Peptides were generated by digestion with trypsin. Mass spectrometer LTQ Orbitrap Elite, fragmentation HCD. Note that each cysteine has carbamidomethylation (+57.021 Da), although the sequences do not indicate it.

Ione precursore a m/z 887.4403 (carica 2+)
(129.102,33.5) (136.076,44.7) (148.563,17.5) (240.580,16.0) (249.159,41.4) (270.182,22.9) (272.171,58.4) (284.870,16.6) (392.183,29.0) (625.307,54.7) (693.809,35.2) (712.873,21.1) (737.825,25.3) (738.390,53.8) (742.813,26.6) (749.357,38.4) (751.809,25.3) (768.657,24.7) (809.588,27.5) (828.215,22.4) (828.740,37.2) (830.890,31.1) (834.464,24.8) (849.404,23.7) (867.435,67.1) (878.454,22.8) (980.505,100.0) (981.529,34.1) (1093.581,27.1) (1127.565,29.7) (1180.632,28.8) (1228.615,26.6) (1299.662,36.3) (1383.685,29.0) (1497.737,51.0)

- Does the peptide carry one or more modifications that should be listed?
  No, none to report.

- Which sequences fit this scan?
  #1 IYDSDSILELSHEPR (99%)

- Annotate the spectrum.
  272.171: y2, 625.307: y5, 738.390: y6, 867.435: y7, 980.505: y8, 1093.581: y9, 1180.632: y10, 1497.737: y13, 749.357: y13^2, 830.890: y14^2, 392.183: b3, 249.159: a2, 136.076: immonium Y

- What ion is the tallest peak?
  m/z 980.505: y8, the last 8 residues (LELSHEPR), charge 1+.

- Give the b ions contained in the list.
  b3.

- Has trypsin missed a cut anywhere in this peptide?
  No site was missed.

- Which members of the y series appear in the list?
  y2, y5, y6, y7, y8, y9, y10, y13 and y14.